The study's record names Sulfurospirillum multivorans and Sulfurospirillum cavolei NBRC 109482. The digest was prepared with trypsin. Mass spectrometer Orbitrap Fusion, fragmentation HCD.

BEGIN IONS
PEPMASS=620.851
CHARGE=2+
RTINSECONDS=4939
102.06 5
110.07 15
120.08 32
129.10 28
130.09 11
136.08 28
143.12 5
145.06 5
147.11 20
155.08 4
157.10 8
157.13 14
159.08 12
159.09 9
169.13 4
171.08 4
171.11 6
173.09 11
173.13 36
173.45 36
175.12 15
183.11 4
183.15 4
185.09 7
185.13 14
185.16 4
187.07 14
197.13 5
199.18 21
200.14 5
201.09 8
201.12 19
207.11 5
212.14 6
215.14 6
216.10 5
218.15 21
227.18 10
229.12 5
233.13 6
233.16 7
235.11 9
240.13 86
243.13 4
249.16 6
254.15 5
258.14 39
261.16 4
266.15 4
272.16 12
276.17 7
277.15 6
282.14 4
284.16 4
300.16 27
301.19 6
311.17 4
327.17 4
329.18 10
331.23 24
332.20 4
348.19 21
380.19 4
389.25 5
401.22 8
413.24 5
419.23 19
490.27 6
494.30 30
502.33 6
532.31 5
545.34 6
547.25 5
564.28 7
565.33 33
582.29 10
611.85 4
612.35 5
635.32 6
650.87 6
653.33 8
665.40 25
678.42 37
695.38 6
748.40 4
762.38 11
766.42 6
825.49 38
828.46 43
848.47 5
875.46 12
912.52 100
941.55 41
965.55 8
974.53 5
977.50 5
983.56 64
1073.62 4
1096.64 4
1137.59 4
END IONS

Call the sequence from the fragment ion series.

With a charge of 2+, the precursor at m/z 620.851 amounts to 1239.687 Da as a neutral molecule.

y-ion ladder, read starting at the C-terminus, from H2O plus a proton (19.018):
y1 147.11: +128.09 = K
y2 218.15: +71.04 = A
y3 331.23: +113.08 = L/I
y4 494.30: +163.07 = Y
y5 565.33: +71.03 = A
y6 678.42: +113.09 = L/I
y7 825.49: +147.07 = F
y8 912.52: +87.03 = S
y9 983.56: +71.04 = A
y10 1096.64: +113.08 = L/I
Step from the last y ion to MH+: 144.05 = possibly G + S

We read the b series from the N-terminus, starting from a proton (1.007):
b2 145.06: +144.05 = possibly G + S
b3 258.14: +113.08 = L/I
b4 329.18: +71.04 = A

From these steps alone: [144.05]LASFLAYLAK. L stands for leucine or isoleucine, which have the same mass.

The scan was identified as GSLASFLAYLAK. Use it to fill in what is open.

- GS: calculated 144.053, observed 144.05
Calculated mass 1239.686 Da; observed 1239.687 Da.

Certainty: very strong, 99%
Marked peaks: y1 (147.11) | y2 (218.15) | y3 (331.23) | y4 (494.30) | y5 (565.33) | y6 (678.42) | y7 (825.49) | y8 (912.52) | y9 (983.56) | y10 (1096.64) | b2 (145.06) | b3 (258.14) | b4 (329.18) | y1-H2O (129.10) | y1-NH3 (130.09) | y2-H2O (200.14) | y2-NH3 (201.12) | y9-H2O (965.55) | b3-H2O (240.13) | b4-H2O (311.17) | a4 (301.19) | precursor-H2O 2+ (611.85) | int(LA-CO) (157.13) | int(AS) (159.08) | int(LA) (185.13) | int(SF-CO) (207.11) | int(FL-CO) (233.16) | int(SF) (235.11) | int(YL-CO) (249.16) | int(SLA-H2O) (254.15) | int(FL) (261.16) | int(SLA) (272.16) | int(YL) (277.15) | int(FLA) (332.20) | int(SFL) (348.19) | int(LASF) (419.23) | immonium F (120.08) | immonium Y (136.08) | precursor-H2O 2+ isotope (612.35)